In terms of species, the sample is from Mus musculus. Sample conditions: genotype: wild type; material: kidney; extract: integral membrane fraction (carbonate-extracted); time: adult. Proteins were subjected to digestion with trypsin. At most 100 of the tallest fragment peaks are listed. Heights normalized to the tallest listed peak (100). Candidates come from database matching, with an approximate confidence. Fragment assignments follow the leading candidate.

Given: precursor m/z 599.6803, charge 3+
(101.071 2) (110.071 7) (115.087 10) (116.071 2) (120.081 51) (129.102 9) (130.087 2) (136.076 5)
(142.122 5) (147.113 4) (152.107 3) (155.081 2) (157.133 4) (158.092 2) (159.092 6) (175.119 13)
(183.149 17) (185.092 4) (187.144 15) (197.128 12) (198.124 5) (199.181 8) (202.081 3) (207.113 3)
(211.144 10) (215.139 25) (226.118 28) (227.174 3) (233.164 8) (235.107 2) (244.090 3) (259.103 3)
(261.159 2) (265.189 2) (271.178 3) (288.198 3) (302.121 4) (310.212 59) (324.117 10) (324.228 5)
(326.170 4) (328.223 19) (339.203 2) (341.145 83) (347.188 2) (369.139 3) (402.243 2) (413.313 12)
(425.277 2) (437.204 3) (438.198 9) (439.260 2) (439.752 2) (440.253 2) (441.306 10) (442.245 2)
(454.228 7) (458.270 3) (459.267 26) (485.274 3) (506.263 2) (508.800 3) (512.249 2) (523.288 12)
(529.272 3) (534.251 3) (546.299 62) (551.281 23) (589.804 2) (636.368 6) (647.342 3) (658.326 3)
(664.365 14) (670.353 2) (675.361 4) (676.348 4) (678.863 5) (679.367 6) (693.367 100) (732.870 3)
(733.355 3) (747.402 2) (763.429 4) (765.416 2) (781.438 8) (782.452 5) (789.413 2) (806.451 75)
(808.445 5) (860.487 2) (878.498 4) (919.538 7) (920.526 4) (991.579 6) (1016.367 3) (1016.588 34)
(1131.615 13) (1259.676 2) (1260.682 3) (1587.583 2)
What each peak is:
* 175.119 = y1
* 402.243 = y3
* 459.267 = y4
* 546.299 = y5
* 693.367 = y6
* 347.188 = y6 2+
* 806.451 = y7
* 919.538 = y8
* 1016.588 = y9
* 508.800 = y9 2+
* 1131.615 = y10
* 1259.676 = y11
* 678.863 = y12 2+
* 215.139 = b2
* 328.223 = b3
* 441.306 = b4
* 781.438 = b7
* 878.498 = b8
* 991.579 = b9
* 158.092 = y1-NH3
* 271.178 = y2-NH3
* 442.245 = y4-NH3
* 529.272 = y5-NH3
* 675.361 = y6-H2O
* 670.353 = y12-NH3 2+
* 197.128 = b2-H2O
* 310.212 = b3-H2O
* 763.429 = b7-H2O
* 860.487 = b8-H2O
* 187.144 = a2
* 413.313 = a4
* 183.149 = internal IP-CO
* 198.124 = internal PQ-CO
* 199.181 = internal II-CO
* 207.113 = internal FS-CO
* 211.144 = internal IP
* 226.118 = internal PQ
* 227.174 = internal II
* 233.164 = internal LF-CO
* 235.107 = internal FS
* 259.103 = internal SGN
* 261.159 = internal LF
* 324.228 = internal IIP
* 326.170 = internal DPI
* 339.203 = internal IPQ
* 341.145 = internal PQD
* 425.277 = internal TIIP
* 438.198 = internal PQDP
* 454.228 = internal IPQD
* 551.281 = internal PQDPI
* 664.365 = internal PQDPIL
* 101.071 = Q immonium
* 120.081 = F immonium
* 679.367 = y12 2+ isotope
* 1260.682 = y11 isotope
Interpretation: LTIIPQDPILFSGNLR - very strong, 99%
Chemical formula: C83H137N21O23 | Monoisotopic mass: 1796.0196 Da | Matched intensity: 83% | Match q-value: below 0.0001 | Observed mass: 1796.019 Da | Order taken from the database: L1-T2, N14-L15